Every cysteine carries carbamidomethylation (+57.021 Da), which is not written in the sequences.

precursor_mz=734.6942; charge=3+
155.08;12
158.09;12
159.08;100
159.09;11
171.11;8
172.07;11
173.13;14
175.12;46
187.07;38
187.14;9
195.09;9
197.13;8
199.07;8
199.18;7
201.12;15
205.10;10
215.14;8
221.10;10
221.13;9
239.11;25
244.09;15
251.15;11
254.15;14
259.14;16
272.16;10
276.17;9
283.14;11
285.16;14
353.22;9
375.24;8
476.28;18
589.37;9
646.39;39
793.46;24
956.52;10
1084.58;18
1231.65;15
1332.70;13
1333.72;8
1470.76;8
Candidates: {"DAGGSMTIHTFGAYFGLTVTR": "99%"}
Theoretical neutral mass: 2201.0575 Da; Share of listed intensity explained: 78%; From protein: Ammonium transporter Rh type C (RHCG, Q9UBD6); Position in protein: 177-197; Measured neutral mass: 2201.061 Da
What each peak is:
* 158.09 = y1-NH3
* 159.08 = a2
* 171.11 = internal GL
* 173.13 = internal TV-CO
* 175.12 = y1
* 187.07 = b2
* 187.14 = internal TI-CO
* 197.13 = internal TI-H2O
* 201.12 = internal TV
* 205.10 = internal FG
* 215.14 = internal TI
* 221.10 = internal HT-H2O
* 239.11 = internal HT
* 244.09 = b3
* 251.15 = internal IH
* 259.14 = y2-NH3
* 276.17 = y2
* 375.24 = y3
* 476.28 = y4
* 589.37 = y5
* 646.39 = y6
* 793.46 = y7
* 956.52 = y8
* 1084.58 = y10
* 1231.65 = y11
* 1332.70 = y12

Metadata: The sample comes from Homo sapiens. Sample conditions: material: urinary exosomes. Cleaved with trypsin. The technique used to fragment the peptides was HCD.